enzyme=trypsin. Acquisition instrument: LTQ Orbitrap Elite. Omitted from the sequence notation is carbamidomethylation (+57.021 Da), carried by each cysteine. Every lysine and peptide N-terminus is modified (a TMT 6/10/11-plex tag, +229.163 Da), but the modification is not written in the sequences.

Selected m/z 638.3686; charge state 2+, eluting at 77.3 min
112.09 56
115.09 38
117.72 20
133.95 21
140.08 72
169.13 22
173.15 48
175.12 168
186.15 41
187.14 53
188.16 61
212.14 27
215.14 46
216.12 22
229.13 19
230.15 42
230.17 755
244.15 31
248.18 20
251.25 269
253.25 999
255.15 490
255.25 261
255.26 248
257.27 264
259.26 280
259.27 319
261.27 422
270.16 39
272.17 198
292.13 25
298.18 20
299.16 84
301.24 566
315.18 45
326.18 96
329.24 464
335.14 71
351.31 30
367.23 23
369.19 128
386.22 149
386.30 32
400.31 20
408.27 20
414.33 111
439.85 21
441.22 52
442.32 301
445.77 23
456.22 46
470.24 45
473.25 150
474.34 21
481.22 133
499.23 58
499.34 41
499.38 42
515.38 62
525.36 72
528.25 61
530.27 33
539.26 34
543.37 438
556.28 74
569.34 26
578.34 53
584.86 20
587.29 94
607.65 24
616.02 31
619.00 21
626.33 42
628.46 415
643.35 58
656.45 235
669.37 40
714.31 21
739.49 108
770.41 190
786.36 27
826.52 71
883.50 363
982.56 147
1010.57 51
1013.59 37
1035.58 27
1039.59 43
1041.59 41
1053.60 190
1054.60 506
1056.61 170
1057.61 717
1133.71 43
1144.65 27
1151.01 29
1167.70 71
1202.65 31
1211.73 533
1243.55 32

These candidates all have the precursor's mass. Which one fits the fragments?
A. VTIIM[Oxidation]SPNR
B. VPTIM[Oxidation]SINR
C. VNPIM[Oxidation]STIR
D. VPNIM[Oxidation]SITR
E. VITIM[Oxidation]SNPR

Answer E: VITIM[Oxidation]SNPR.

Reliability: secure, 99%
Fragment assignments: 175.12 y1 | 272.17 y2 | 386.22 y3 | 473.25 y4 | 329.24 b1 | 442.32 b2 | 543.37 b3 | 656.45 b4 | 255.15 y2-NH3 | 369.19 y3-NH3 | 456.22 y4-NH3 | 556.28 y5-CH4SO | 669.37 y6-CH4SO | 770.41 y7-CH4SO | 883.50 y8-CH4SO | 525.36 b3-H2O | 739.49 b5-CH4SO | 826.52 b6-CH4SO | 301.24 a1 | 414.33 a2 | 515.38 a3 | 628.46 a4 | 112.09 immonium R-NH3 | 230.17 cleaved tag